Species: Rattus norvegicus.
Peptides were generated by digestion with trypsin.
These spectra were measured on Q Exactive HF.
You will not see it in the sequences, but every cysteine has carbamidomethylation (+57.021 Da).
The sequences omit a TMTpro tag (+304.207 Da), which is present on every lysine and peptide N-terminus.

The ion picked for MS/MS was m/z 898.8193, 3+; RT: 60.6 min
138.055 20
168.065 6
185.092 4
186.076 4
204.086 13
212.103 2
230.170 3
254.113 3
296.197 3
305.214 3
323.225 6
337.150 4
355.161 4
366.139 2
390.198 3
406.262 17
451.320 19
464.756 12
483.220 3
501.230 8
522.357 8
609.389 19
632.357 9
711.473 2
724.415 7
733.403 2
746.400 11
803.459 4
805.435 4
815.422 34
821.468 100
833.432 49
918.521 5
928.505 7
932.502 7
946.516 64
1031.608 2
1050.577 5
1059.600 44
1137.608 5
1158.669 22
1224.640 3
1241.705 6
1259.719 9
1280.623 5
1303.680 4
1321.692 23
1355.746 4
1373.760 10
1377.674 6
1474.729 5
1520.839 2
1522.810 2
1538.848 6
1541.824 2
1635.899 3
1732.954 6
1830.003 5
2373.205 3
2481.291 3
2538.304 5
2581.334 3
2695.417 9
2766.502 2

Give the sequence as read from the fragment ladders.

The neutral mass calculated from the precursor m/z 898.8193 and charge 3+ is 2693.436 Da.

Beginning at water plus a proton (19.018), read the y ions from the C-terminus:
y1 451.320: +432.302 = K(+304.21)
y2 522.357: +71.037 = A
y3 609.389: +87.032 = S
y4 724.415: +115.026 = a mass that would fit D
y5 821.468: +97.053 = P
y7 1050.577: +229.109 = a gap that may be Q + T (this step gives no order)
y8 1137.608: +87.031 = S
y9 1224.640: +87.032 = S
y10 1321.692: +97.052 = P
Delta mass, final y ion to intact peptide (MH+): 1372.75 = a gap that this step does not resolve

For the b series, read from the N-terminus and start from a proton (1.007):
b1 406.262: +405.255 = T with the terminal +304.21
b3 632.357: +226.095 = a gap that may be E + P (this step gives no order)
b4 746.400: +114.043 = N
b5 833.432: +87.032 = S
b6 946.516: +113.084 = L/I
b7 1059.600: +113.084 = L/I
b8 1158.669: +99.069 = V
b9 1259.719: +101.050 = T
b10 1373.760: +114.041 = N

Together the steps give T[226.095]NSLLVTNPSS[229.109]P[115.026]SAK, with each open stretch written as its mass. L = Leu or Ile.

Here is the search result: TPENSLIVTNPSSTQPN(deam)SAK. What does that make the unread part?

PE weighs 226.095, for the gap of 226.095.
TQ weighs 229.106, for the gap of 229.109.
N(deam) weighs 115.027, for the gap of 115.026.
Total: 2693.437 Da calculated, 2693.436 Da from the precursor.

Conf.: firm, 99%
Peak annotations:
451.320 y(1)+
522.357 y(2)+
609.389 y(3)+
724.415 y(4)+
821.468 y(5)+
1050.577 y(7)+
1137.608 y(8)+
1224.640 y(9)+
1321.692 y(10)+
406.262 b(1)+
632.357 b(3)+
746.400 b(4)+
833.432 b(5)+
946.516 b(6)+
1059.600 b(7)+
1158.669 b(8)+
1259.719 b(9)+
1373.760 b(10)+
803.459 y(5)-H2O+
932.502 y(6)-NH3+
1303.680 y(10)-H2O+
815.422 b(5)-H2O+
928.505 b(6)-H2O+
1241.705 b(9)-H2O+
1355.746 b(10)-H2O+
805.435 a(5)+
918.521 a(6)+
1031.608 a(7)+
185.092 int. PS
212.103 int. NP
501.230 int. PSSTQ
305.214 whole tag